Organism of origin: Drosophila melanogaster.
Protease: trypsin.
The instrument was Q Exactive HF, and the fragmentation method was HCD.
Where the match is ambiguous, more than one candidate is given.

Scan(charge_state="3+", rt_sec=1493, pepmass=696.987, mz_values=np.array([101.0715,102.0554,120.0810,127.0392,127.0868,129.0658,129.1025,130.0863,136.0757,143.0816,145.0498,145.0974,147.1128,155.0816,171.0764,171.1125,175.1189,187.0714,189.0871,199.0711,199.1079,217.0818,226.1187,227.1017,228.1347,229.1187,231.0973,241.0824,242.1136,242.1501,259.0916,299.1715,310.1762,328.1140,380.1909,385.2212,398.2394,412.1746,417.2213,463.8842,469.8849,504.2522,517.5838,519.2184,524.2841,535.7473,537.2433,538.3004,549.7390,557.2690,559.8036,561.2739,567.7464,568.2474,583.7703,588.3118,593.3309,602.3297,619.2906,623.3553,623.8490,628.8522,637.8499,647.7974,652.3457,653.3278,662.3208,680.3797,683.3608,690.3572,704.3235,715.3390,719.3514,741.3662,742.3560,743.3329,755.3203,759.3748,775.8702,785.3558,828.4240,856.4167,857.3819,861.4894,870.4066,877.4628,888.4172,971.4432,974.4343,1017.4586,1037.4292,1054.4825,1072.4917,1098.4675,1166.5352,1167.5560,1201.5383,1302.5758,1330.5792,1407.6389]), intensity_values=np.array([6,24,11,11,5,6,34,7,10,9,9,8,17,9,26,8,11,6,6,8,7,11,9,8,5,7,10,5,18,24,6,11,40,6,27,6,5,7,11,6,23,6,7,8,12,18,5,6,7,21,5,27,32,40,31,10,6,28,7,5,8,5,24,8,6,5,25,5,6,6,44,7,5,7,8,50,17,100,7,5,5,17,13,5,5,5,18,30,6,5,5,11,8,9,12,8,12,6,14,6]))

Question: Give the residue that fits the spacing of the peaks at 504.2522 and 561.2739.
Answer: The match is glycine (G): gap 57.0217, residue mass 57.0215.

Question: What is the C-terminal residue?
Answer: Arginine, R.

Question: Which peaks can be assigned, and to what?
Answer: 175.1189 y1 +R; 417.2213 y4 +GGQ; 504.2522 y5 +S; 561.2739 y6 +G; 662.3208 y7 +T; 759.3748 y8 +P; 380.1909 y8 2+; 888.4172 y9 +E; 1017.4586 y10 +E; 385.2212 b3 +REV; 557.2690 b5 +GD; 743.3329 b7 +GE; 856.4167 b8 +L; 971.4432 b9 +D; 1072.4917 b10 +T; 1201.5383 b11 +E; 1330.5792 b12 +E; 741.3662 y8-H2O; 870.4066 y9-H2O; 1054.4825 b10-H2O; 715.3390 a7; 828.4240 a8; 1302.5758 a12; 101.0715 immonium Q; 102.0554 immonium E

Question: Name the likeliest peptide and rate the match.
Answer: REVGDGELDTEEPTGSGGQR
Estimated probability: 0.99